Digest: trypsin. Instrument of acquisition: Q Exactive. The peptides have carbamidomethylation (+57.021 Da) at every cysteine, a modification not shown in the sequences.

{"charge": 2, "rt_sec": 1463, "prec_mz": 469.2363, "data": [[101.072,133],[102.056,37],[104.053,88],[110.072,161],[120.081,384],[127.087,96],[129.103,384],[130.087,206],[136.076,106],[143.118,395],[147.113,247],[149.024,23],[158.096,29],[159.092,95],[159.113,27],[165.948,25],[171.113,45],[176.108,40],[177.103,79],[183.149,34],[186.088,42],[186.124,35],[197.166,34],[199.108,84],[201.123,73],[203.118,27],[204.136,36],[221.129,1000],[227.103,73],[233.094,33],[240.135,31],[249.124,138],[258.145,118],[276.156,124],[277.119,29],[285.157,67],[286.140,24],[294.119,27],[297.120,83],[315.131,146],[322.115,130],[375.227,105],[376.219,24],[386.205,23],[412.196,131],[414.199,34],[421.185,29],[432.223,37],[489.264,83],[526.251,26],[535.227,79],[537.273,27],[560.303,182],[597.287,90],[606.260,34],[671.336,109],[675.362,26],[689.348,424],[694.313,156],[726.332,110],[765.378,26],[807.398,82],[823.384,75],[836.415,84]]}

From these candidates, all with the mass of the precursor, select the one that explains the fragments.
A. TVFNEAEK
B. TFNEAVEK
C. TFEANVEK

Option C. Totals of matched b and y ions: 4 for A, 6 for B and 8 for C.

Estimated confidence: firm, 99%
Peak labels:
immonium E: 102.056
immonium F: 120.081
y1-H2O: 129.103
y1-NH3: 130.087
y1: 147.113
internal AN: 186.088
a2: 221.129
b2: 249.124
y2-H2O: 258.145
y2: 276.156
internal FE: 277.119
internal ANV: 285.157
internal EAN-H2O: 297.120
internal EAN: 315.131
y3: 375.227
internal EANV: 414.199
y4: 489.264
y5: 560.303
y6-H2O: 671.336
y6: 689.348
y7: 836.415